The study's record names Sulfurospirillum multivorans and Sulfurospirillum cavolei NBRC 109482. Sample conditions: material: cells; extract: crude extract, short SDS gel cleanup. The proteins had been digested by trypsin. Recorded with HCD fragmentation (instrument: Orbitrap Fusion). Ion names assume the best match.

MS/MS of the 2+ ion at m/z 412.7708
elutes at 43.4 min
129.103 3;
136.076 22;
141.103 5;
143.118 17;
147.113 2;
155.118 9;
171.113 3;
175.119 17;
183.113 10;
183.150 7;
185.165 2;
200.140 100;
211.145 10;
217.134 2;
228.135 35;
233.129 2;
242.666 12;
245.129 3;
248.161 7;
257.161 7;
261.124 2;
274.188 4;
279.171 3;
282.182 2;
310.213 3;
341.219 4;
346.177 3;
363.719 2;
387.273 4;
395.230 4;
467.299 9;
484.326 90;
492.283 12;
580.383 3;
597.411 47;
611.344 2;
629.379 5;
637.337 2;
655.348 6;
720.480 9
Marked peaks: 175.12 = y(1) | 274.19 = y(2) | 387.27 = y(3) | 484.33 = y(4) | 242.67 = y(4)(2+) | 597.41 = y(5) | 228.14 = b(2) | 341.22 = b(3) | 257.16 = y(2)-NH3 | 467.30 = y(4)-NH3 | 580.38 = y(5)-NH3 | 200.14 = a(2) | 183.15 = internal-IP-CO | 211.15 = internal-IP | 310.21 = internal-PIV
Putative IDs: {"NIIPIVR": "99%"}
Formula: C38H69N11O9
Precursor error: -1.1 ppm
Bonds covered: 5 of 6
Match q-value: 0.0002
Protein match: USP-like domain-containing protein (SMUL_2828, A0AA86AQV5)
Position in protein: 220-226
Species: Sulfurospirillum multivorans
Observed mass: 823.527 Da
Stretches of unproven order: N1-I2